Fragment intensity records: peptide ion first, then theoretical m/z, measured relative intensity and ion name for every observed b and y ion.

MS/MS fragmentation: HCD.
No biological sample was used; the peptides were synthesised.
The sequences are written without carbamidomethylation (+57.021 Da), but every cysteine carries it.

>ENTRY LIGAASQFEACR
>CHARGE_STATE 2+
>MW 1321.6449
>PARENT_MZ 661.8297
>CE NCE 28
Mass,rel. int.,label
175.12,10,y1
227.18,29,b2
284.20,18,b3
335.15,4,y2
355.23,9,b4
406.19,10,y3
426.27,5,b5
449.20,3,y7(2+)
535.23,16,y4
548.75,8,y10(2+)
605.29,12,y11(2+)
682.30,33,y5
810.36,20,y6
897.39,54,y7
968.43,37,y8
1039.46,10,y9
1096.48,100,y10

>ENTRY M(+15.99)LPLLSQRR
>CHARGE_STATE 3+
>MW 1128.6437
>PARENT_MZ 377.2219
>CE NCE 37
Mass,rel. int.,label
175.12,100,y1
261.13,4,b2
273.66,10,y4(2+)
330.20,27,y5(2+)
331.22,4,y2
386.74,49,y6(2+)
435.27,100,y7(2+)
459.28,4,y3
491.81,4,y8(2+)
546.31,19,y4
659.39,20,y5
772.48,9,y6

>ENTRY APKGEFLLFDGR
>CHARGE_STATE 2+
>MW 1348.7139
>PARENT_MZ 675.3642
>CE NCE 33
Mass,rel. int.,label
169.10,22,b2
175.12,15,y1
232.14,100,y2
297.19,12,b3
347.17,30,y3
354.21,8,b4
483.26,9,b5
494.24,19,y4
591.32,43,y10(2+)
607.32,24,y5
630.32,6,b6
639.85,52,y11(2+)
720.40,24,y6
743.41,7,b7
856.49,5,b8
867.47,33,y7
996.51,14,y8
1003.56,2,b9
1053.54,91,y9
1118.59,4,b10
1181.63,33,y10
1278.68,2,y11

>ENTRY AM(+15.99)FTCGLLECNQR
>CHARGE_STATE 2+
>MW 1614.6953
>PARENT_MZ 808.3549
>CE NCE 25
Mass,rel. int.,label
175.12,10,y1
219.08,50,b2
303.18,5,y2
366.15,29,b3
417.22,17,y3
467.20,27,b4
575.26,11,y9(2+)
577.25,54,y4
625.78,7,y10(2+)
627.23,11,b5
684.25,7,b6
699.32,52,y11(2+)
706.29,90,y5
772.84,10,y12(2+)
797.33,28,b7
819.38,100,y6
910.42,22,b8
932.46,22,y7
989.48,78,y8
1039.46,13,b9
1149.51,76,y9
1199.49,3,b10
1250.56,50,y10
1397.63,49,y11
1441.59,2,b12

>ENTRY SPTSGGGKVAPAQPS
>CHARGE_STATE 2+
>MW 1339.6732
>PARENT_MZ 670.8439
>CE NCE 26
Mass,rel. int.,label
106.05,1,y1
185.09,5,b2
203.10,100,y2
286.14,3,b3
331.16,3,y3
373.17,3,b4
402.20,1,y4
421.72,1,b10(2+)
430.19,2,b5
487.21,1,b6
499.25,12,y5
505.77,2,b12(2+)
544.24,1,b7
569.80,41,b13(2+)
570.29,17,y6
578.80,1,y13(2+)
618.32,5,b14(2+)
627.33,2,y14(2+)
669.36,1,y7
672.33,2,b8
771.40,3,b9
797.45,1,y8
842.44,18,b10
854.47,1,y9
911.49,2,y10
939.49,1,b11
968.52,6,y11
1010.53,7,b12
1055.55,5,y12
1138.59,61,b13
1156.60,2,y13

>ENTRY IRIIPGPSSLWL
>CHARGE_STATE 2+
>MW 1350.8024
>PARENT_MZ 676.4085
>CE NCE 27
Mass,rel. int.,label
132.10,3,y1
270.19,2,b2
318.18,41,y2
374.25,3,b7(2+)
383.28,4,b3
417.76,2,b8(2+)
431.27,2,y3
461.28,5,b9(2+)
496.36,68,b4
517.82,5,b10(2+)
593.41,2,b5
610.86,29,b11(2+)
650.43,7,b6
702.38,2,y6
747.49,1,b7
759.40,1,y7
834.52,5,b8
856.46,38,y8
921.55,17,b9
969.54,1,y9
1034.64,100,b10
1220.71,5,b11
1238.73,1,y11

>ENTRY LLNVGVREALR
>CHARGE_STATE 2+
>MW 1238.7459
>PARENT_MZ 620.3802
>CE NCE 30
Mass,rel. int.,label
175.12,100,y1
227.18,33,b2
288.20,3,y2
341.22,49,b3
359.24,37,y3
400.74,6,y7(2+)
440.29,7,b4
450.27,12,y8(2+)
507.30,17,y9(2+)
563.84,9,y10(2+)
644.38,6,y5
752.48,6,b7
800.47,8,y7
881.52,21,b8
952.56,10,b9
1065.64,57,b10

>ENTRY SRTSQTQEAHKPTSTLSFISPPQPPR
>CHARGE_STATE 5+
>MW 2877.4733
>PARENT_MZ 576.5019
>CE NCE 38
Mass,rel. int.,label
175.12,30,y1
244.14,4,b2
272.17,8,y2
297.67,21,y5(2+)
331.17,3,b6(2+)
346.20,60,y6(2+)
369.22,62,y3
395.20,2,b7(2+)
497.28,16,y4
560.28,11,b5
563.77,7,b10(2+)
594.34,100,y5
614.31,4,b17(3+)
627.81,11,b11(2+)
661.33,7,b6
663.33,4,b18(3+)
676.34,4,b12(2+)
691.39,40,y6
697.37,3,y19(3+)
726.86,3,b13(2+)
770.38,6,b14(2+)
778.42,20,y7
789.38,7,b7
820.90,7,b15(2+)
877.45,3,b16(2+)
918.43,8,b8
920.96,15,b17(2+)
989.46,8,b9
994.50,5,b18(2+)
1126.52,11,b10
1254.62,5,b11
1255.64,3,b23(2+)

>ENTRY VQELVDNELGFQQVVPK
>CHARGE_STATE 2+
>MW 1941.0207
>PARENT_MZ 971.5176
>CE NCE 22
Mass,rel. int.,label
147.11,5,y1
228.13,11,b2
244.17,100,y2
343.23,35,y3
357.18,18,b3
470.26,23,b4
569.33,14,b5
570.36,7,y5
684.36,7,b6
698.42,9,y6
845.49,5,y7
857.95,8,y15(2+)
902.51,32,y8
927.44,16,b8
1015.59,17,y9
1040.53,14,b9
1244.62,9,b11
1258.68,9,y11
1373.71,26,y12
1472.77,12,y13
1585.86,5,y14
1698.87,12,b15

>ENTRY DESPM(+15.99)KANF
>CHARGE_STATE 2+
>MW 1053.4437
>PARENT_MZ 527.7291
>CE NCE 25
Mass,rel. int.,label
166.09,32,y1
245.08,100,b2
280.13,16,y2
332.11,43,b3
351.17,1,y3
362.18,55,y6(2+)
388.17,5,b7(2+)
405.69,77,y7(2+)
445.19,8,b8(2+)
479.26,8,y4
576.20,2,b5
626.30,6,y5
704.29,4,b6
723.35,98,y6
775.33,22,b7
810.38,63,y7
889.37,31,b8

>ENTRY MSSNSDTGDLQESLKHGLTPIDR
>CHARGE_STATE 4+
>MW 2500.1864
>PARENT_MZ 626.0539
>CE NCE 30
Mass,rel. int.,label
175.12,40,y1
219.08,64,b2
250.65,17,y4(2+)
301.17,8,y5(2+)
454.75,33,y8(2+)
498.61,9,y13(3+)
500.28,77,y4
518.80,15,y9(2+)
536.30,15,y14(3+)
575.34,10,y10(2+)
593.65,24,y16(3+)
601.33,35,y5
618.86,50,y11(2+)
622.21,8,b6
627.33,38,y17(3+)
665.68,26,y18(3+)
683.38,100,y12(2+)
694.69,55,y19(3+)
700.33,5,b20(3+)
714.41,8,y6
732.70,26,y20(3+)
747.41,72,y13(2+)
761.71,47,y21(3+)
771.44,54,y7
790.72,45,y22(3+)
803.95,51,y14(2+)
861.46,39,y15(2+)
889.97,91,y16(2+)
895.31,32,b9
908.49,42,y8
940.50,87,y17(2+)
998.01,52,y18(2+)
1036.59,6,y9
1041.53,52,y19(2+)
1098.55,11,y20(2+)
1236.71,6,y11

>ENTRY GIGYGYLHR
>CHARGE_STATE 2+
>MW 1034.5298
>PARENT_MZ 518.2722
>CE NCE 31
Mass,rel. int.,label
171.11,39,b2
175.12,56,y1
228.13,29,b3
294.67,4,y4(2+)
312.18,16,y2
323.18,9,y5(2+)
404.71,22,y6(2+)
425.26,19,y3
433.22,49,y7(2+)
489.76,8,y8(2+)
588.33,16,y4
645.35,79,y5
808.41,24,y6
865.43,100,y7